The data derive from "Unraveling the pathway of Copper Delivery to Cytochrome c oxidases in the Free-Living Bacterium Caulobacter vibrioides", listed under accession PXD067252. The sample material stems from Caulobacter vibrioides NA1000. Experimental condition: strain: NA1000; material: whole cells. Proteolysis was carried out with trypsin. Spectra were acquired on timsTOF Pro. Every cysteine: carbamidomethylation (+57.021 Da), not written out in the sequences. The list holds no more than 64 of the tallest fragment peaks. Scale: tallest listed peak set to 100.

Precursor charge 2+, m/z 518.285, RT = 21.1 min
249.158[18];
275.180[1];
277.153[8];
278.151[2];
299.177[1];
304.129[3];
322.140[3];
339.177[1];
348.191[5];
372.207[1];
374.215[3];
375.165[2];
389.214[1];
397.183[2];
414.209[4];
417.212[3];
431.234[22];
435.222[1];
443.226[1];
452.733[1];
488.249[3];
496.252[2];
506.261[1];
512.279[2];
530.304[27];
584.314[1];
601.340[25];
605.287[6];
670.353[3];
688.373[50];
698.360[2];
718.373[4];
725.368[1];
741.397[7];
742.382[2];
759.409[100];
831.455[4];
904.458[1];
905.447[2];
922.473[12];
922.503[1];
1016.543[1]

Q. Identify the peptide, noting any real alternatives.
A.
* LYASAVGQAR (0.99)

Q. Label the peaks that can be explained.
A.
759.409 → y8
688.373 → y7
530.304 → y5
601.340 → y6
431.234 → y4
249.158 → a2
922.473 → y9
277.153 → b2
741.397 → y8-H2O
348.191 → b3
414.209 → y4-NH3
304.129 → internal YAS-H2O
322.140 → internal YAS
374.215 → y3
488.249 → b5-H2O
417.212 → b4-H2O
742.382 → y8-NH3
905.447 → y9-NH3
506.261 → b5
904.458 → y9-H2O
452.733 → y9-H2O(2+)
435.222 → b4
584.314 → y6-NH3
Looks chimeric with: TTLLSEQNK/2 at m/z 517.28, with y3 389.214, y5 605.287, y6 718.373, y7 831.455